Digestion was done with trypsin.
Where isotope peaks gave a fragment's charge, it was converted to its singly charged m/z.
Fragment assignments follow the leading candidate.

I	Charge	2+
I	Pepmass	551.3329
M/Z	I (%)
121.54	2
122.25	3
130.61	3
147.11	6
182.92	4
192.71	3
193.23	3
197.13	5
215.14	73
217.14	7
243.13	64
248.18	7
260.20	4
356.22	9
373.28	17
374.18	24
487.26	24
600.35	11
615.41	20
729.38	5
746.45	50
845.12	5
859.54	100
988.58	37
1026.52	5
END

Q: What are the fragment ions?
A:
| m/z | ion |
|---|---|
| 147.11 | y1 +K |
| 260.20 | y2 +L |
| 373.28 | y3 +L |
| 615.41 | y5 +EI |
| 746.45 | y6 +M |
| 859.54 | y7 +L |
| 988.58 | y8 +E |
| 243.13 | b2 +LE |
| 356.22 | b3 +L |
| 487.26 | b4 +M |
| 729.38 | b6 +EI |
| 215.14 | a2 |
| 374.18 | int. ELM |

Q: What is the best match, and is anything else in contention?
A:
* LELMEILLK, probability 0.99

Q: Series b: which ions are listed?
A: b2, b3, b4 and b6.

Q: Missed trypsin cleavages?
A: It has none.

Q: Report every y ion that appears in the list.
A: y1, y2, y3, y5, y6, y7 and y8.

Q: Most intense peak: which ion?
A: The annotation at m/z 859.54 is y7, which stands for the last 7 residues (LMEILLK), charge 1+.